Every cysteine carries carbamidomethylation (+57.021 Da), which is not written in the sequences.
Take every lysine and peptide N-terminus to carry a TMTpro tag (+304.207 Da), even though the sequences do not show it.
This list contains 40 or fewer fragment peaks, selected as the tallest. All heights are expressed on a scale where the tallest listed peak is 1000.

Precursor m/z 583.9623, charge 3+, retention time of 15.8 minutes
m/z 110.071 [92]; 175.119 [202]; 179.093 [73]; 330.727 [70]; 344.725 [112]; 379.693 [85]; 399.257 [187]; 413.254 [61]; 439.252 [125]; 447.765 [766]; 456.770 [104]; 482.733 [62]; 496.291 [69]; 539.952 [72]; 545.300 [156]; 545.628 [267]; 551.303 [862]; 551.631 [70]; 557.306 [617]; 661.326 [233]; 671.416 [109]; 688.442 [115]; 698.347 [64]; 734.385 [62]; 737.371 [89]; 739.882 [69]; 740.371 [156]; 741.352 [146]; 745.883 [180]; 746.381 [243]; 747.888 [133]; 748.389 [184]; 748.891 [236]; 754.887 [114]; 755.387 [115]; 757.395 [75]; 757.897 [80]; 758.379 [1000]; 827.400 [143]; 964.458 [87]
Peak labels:
y1	175.119
y6	661.326
y7	758.379
y7^2+	379.693
b3	688.442
b3^2+	344.725
b4^2+	413.254
y7-H2O	740.371
y7-NH3	741.352
y8-H3PO4	827.400
y9-H3PO4	964.458
y9-H3PO4^2+	482.733
b3-NH3	671.416
b5-H3PO4^2+	447.765
b6-H3PO4^2+	496.291
prec-H3PO4^3+	551.303
Imm-H	110.071
Top hit: RLNHS[Phospho]PPQSSSR (90%)
Modified residues: phosphorylation on S5
Molecular formula: C63[13C]7H118N23[15N]2O25P
Theoretical neutral mass: 1748.8644 Da
Error: +0.4 ppm
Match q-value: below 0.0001
Protein: RNA-binding protein 26 (RBM26, Q5T8P6)
Residues: 123-134
Organism: Homo sapiens
Neutral mass: 1748.865 Da
Order taken from the database: R1-N3, P7-S11

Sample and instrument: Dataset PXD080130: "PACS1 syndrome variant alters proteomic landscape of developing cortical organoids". The sample was prepared from Homo sapiens. The sample: material: cortical organoids. The protein sample was treated with trypsin for digestion. MS2 spectra: HCD, acquired on Orbitrap Fusion Lumos.